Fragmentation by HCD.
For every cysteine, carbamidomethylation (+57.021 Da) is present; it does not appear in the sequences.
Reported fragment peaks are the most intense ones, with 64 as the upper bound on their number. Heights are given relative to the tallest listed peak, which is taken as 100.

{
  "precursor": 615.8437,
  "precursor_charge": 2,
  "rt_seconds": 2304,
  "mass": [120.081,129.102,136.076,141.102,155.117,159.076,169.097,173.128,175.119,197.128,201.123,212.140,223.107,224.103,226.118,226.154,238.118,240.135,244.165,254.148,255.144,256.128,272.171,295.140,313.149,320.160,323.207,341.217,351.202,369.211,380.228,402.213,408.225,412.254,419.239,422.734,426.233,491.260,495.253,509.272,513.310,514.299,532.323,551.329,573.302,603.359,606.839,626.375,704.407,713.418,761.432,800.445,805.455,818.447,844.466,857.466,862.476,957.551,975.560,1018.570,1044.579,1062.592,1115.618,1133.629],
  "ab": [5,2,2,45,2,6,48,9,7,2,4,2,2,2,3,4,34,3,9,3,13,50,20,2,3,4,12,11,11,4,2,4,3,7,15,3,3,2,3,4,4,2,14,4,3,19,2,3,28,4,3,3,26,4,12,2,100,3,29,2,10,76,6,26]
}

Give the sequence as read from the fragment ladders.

The precursor ion (m/z 615.8437, charge 2+) has a neutral mass of 1229.673 Da.

Stepping through the y ions from the C-terminus, beginning from water plus a proton (19.018):
y1 175.119: +156.101 = R
y2 272.171: +97.052 = P
y3 419.239: +147.068 = F
y4 532.323: +113.084 = L/I
y5 603.359: +71.036 = A
y6 704.407: +101.048 = T
y7 805.455: +101.048 = T
y8 862.476: +57.021 = G
y9 975.560: +113.084 = L/I
y10 1062.592: +87.032 = S
y11 1133.629: +71.037 = A
End of the y ladder to MH+: 97.05 = P

b ladder, read from the N-terminal end, beginning with a proton (1.007):
b2 169.097: +168.090 = a gap consistent with A + P
b3 256.128: +87.031 = S
b4 369.211: +113.083 = L/I
b5 426.233: +57.022 = G

Assigned peptide PASLGTTALFPR, theoretical mass 1229.677 Da. The masses do not tell L from I, so that choice is not read from the ladders.

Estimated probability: 0.99
Peaks accounted for: y8 = 862.476 | y10 = 1062.592 | b3 = 256.128 | b2 = 169.097 | a2 = 141.102 | b3-H2O = 238.118 | y9 = 975.560 | y6 = 704.407 | y11 = 1133.629 | y7 = 805.455 | y2 = 272.171 | y5 = 603.359 | y3 = 419.239 | y4 = 532.323 | y2-NH3 = 255.144 | y8-H2O = 844.466 | b4-H2O = 351.202 | a4 = 341.217 | y10-H2O = 1044.579 | internal SL-CO = 173.128 | y1 = 175.119 | internal AS = 159.076 | y11-H2O = 1115.618 | imm(F) = 120.081 | y3-NH3 = 402.213 | b6-H2O = 509.272 | b4 = 369.211 | internal SL = 201.123 | y9-H2O = 957.551 | b5-H2O = 408.225 | b5 = 426.233 | y8-H2O++ = 422.734 | prec-H2O++ = 606.839